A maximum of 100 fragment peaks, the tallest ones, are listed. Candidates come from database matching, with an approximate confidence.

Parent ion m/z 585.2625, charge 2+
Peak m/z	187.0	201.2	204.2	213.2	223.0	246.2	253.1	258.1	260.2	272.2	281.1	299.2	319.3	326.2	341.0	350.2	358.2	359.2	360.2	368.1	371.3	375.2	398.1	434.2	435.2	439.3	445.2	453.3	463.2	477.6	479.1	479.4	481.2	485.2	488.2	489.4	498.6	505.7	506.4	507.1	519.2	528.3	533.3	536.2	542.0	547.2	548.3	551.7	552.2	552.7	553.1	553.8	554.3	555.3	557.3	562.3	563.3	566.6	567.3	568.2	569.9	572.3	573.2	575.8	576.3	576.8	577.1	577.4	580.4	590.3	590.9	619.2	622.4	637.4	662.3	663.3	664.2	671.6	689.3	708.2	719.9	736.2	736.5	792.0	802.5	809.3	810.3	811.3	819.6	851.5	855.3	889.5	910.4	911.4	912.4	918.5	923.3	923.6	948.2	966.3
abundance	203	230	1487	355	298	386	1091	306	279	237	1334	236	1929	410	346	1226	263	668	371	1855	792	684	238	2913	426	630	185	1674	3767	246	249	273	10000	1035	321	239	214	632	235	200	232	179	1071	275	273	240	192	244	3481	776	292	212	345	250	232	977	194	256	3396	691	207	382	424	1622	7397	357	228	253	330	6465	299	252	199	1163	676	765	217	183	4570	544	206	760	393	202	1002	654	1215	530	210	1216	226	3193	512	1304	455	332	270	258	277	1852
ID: C[Pyro-carbamidomethyl]HSLVGVDDGK, 0.75
Measured neutral mass: 1168.510 Da
Assigned peaks: 204.2 -> y_2, 253.1 -> a_2, 281.1 -> b_2, 319.3 -> y_3, 350.2 -> b_3-18, 368.1 -> b_3, 434.2 -> y_4, 435.2 -> y_4 iso1, 453.3 -> a_4, 463.2 -> b_4-18, 481.2 -> b_4, 533.3 -> y_5, 562.3 -> b_5-18, 563.3 -> b_5-18 iso1, 572.3 -> y_6-18, 576.3 -> precursor-18^2, 590.3 -> y_6, 637.4 -> b_6, 689.3 -> y_7, 802.5 -> y_8, 851.5 -> b_8, 889.5 -> y_9, 966.3 -> b_9

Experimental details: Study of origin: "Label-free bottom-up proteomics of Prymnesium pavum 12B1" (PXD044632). The sample is from Prymnesium parvum. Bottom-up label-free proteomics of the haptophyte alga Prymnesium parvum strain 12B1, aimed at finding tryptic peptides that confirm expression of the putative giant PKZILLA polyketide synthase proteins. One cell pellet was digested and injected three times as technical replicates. Sample details: strain: 12B1; material: lyophilized cell pellet; extract: tryptic peptides (urea/SDS lysate). The sample was digested using trypsin. Note that the data were acquired on Orbitrap Fusion with CID fragmentation. Fragments were measured at unit resolution, so match them within 0.5 m/z.